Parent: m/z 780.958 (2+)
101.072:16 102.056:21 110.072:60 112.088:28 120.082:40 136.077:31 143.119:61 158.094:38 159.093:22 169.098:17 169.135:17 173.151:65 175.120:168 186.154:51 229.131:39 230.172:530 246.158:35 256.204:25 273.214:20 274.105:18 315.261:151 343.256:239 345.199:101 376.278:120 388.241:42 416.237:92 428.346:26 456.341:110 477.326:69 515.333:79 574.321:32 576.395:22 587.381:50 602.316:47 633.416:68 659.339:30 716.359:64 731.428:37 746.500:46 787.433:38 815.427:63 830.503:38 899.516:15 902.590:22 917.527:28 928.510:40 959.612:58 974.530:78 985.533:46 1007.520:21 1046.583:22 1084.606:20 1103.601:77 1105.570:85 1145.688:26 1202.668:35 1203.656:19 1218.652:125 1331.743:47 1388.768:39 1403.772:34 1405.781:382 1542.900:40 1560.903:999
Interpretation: [TMT6plex]-DAWGGVLGVTK[TMT6plex] [99%]
Chemical formula: C66[13C]8H119N15[15N]2O19; Monoisotopic mass: 1559.9077 Da; Share of listed intensity explained: 31%; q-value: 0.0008; Organism: Cupriavidus necator; Order not shown by the fragments: none
Matched peaks:
m/z 376.278: y1
m/z 477.326: y2
m/z 576.395: y3
m/z 633.416: y4
m/z 746.500: y5
m/z 902.590: y7
m/z 959.612: y8
m/z 1145.688: y9
m/z 345.199: b1
m/z 416.237: b2
m/z 602.316: b3
m/z 659.339: b4
m/z 716.359: b5
m/z 815.427: b6
m/z 928.510: b7
m/z 985.533: b8
m/z 1084.606: b9
m/z 388.241: a2
m/z 574.321: a3
m/z 787.433: a6
m/z 159.093: immonium W
m/z 230.172: tag ion

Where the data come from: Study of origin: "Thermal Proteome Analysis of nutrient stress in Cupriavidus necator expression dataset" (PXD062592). In terms of species, the sample is from Cupriavidus necator H16. The sample: strain: H16; material: cells. Digestion: trypsin. Mass spectrometer used: Q Exactive. Peaks come from MaxQuant's processed lists, in which most multiply charged fragments are given as 1+.